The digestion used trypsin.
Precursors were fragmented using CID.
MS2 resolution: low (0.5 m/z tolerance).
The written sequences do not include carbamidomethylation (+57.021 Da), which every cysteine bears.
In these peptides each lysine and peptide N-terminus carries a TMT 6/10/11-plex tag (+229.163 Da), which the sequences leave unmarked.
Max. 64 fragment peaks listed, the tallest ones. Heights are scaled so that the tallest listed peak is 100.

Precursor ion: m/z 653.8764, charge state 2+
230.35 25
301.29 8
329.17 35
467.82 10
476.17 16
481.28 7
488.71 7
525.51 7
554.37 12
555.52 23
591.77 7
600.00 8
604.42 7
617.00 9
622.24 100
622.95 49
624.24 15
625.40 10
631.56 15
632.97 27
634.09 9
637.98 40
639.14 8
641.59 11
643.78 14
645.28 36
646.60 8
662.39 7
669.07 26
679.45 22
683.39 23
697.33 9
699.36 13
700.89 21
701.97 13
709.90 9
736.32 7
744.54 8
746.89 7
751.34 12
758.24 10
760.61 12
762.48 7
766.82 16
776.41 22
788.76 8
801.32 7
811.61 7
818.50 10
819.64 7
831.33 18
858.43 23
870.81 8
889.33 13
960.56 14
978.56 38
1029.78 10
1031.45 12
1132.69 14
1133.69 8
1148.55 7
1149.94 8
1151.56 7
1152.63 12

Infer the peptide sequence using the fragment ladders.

A neutral mass of 1305.738 Da follows from the precursor at m/z 653.8764 with charge 2+.

From the C-terminus, the y series, with water plus one proton (19.018) as its origin:
y ion 645.28: +626.26 = a gap, not read here
y ion 831.33: +186.05 = W
y ion 978.56: +147.23 = F
The last y ion falls 328.19 short of MH+, which corresponds to V with the terminal +229.16

Starting from a proton (1.007), the b series reads from the N-terminus:
b1 329.17: +328.16 = V with the terminal +229.16
b2 476.17: +147.00 = F
b3 662.39: +186.22 = W
b4 776.41: +114.02 = N
b5 889.33: +112.92 = L/I
b6 960.56: +71.23 = A
b7 1031.45: +70.89 = A
b8 1132.69: +101.24 = T
The whole peptide (MH+ - H2O) lies 156.04 above the last b ion, matching R

For the matched peptide, VFWNLAATR, the calculated mass is 1305.740 Da. These steps cannot tell L from I.

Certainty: confident
Peak labels:
m/z 978.56: y8
m/z 645.28: y6
m/z 329.17: b1
m/z 776.41: b4
m/z 831.33: y7
m/z 476.17: b2
m/z 1132.69: b8
m/z 960.56: b6
m/z 889.33: b5
m/z 1031.45: b7
m/z 758.24: b4-H2O
m/z 301.29: a1
m/z 1133.69: b8 13C
m/z 662.39: b3